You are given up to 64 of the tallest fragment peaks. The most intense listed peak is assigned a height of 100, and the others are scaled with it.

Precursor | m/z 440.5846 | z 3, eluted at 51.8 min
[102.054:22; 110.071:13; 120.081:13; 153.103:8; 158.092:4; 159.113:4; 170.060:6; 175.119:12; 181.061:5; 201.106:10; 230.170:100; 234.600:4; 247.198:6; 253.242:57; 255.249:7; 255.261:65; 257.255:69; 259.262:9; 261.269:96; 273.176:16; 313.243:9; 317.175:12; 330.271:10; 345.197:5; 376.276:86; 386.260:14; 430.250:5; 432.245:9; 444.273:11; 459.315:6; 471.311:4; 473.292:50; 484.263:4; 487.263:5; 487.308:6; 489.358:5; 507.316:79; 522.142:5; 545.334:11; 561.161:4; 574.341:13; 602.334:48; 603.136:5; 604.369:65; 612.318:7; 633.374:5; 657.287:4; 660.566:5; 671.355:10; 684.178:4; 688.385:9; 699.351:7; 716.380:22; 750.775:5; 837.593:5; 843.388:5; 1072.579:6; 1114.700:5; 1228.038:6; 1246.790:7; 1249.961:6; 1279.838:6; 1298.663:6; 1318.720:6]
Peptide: DK(tmt)ENPMK(tmt), 98%
Modifications: a TMT 6/10/11-plex tag on K2 and a TMT 6/10/11-plex tag on K7
Calculated monoisotopic mass: 1318.7321 Da
Precursor error: -0.1 ppm
Intensity explained: 44%
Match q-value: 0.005
Protein's organism: Mytilus galloprovincialis
Interpreted peaks:
* 102.054 = imm(E)
* 230.170 = whole tag
* 376.276 = y1
* 473.292 = b2
* 507.316 = y2
* 574.341 = a3
* 602.334 = b3
* 604.369 = y3
* 688.385 = a4
* 699.351 = b4-NH3
* 716.380 = b4

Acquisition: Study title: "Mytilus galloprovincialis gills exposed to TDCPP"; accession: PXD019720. Material from Mytilus galloprovincialis was analysed. Sample conditions: run type: fraction series; material: gills; mixed conditions: control, solvent control (acetone) and TDCPP 10 µg/L at 7 and 28 days; extract: high pH reversed-phase peptide fraction; fraction: fraction 3. Proteins were digested with trypsin. Instrument of acquisition: LTQ Orbitrap Elite.